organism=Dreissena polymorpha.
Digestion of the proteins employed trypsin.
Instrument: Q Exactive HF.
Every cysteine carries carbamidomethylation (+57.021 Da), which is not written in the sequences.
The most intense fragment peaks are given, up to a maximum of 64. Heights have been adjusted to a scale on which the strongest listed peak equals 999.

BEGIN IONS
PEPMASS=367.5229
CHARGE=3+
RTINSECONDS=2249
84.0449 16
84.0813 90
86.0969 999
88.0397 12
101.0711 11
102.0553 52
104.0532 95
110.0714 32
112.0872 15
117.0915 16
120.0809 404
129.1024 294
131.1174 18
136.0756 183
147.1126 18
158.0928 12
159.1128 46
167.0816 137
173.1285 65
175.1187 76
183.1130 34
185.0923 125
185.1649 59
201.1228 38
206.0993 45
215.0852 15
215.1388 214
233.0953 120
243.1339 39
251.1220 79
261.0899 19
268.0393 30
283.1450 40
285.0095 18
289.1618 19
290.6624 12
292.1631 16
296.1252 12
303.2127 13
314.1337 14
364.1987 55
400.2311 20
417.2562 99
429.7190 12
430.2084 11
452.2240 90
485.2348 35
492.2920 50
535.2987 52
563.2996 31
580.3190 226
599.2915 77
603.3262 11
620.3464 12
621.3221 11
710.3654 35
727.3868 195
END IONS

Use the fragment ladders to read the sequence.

The precursor's neutral mass is 1099.547 Da, given m/z 367.5229 and charge 3+.

y ladder from the C-terminus, baseline water + proton = 19.018:
y1 147.1126: +128.0948 = K
y2 303.2127: +156.1001 = R
y3 417.2562: +114.0435 = N
y4 580.3190: +163.0628 = Y
y5 727.3868: +147.0678 = F
From the final y ion to the full peptide (MH+): 373.17 = unidentified residues

From these steps alone: <373.17>FYNRK.

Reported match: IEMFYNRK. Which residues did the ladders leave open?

Gap 373.17 -> IEM (373.167)
Calculated mass 1099.548 Da; observed 1099.547 Da.

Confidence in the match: confident
Interpreted peaks: 147.1126 [y1+], 303.2127 [y2+], 417.2562 [y3+], 580.3190 [y4+], 290.6624 [y4++], 727.3868 [y5+], 364.1987 [y5++], 429.7190 [y6++], 243.1339 [b2+], 129.1024 [y1-H2O+], 400.2311 [y3-NH3+], 710.3654 [y5-NH3+], 485.2348 [y7-H2O++], 215.1388 [a2+], 233.0953 [internal EM-CO], 261.0899 [internal EM], 84.0449 [imm(E-H2O)], 84.0813 [imm(K-NH3)], 86.0969 [imm(L/I)], 102.0553 [imm(E)], 104.0532 [imm(M)], 112.0872 [imm(R-NH3)], 120.0809 [imm(F)], 136.0756 [imm(Y)]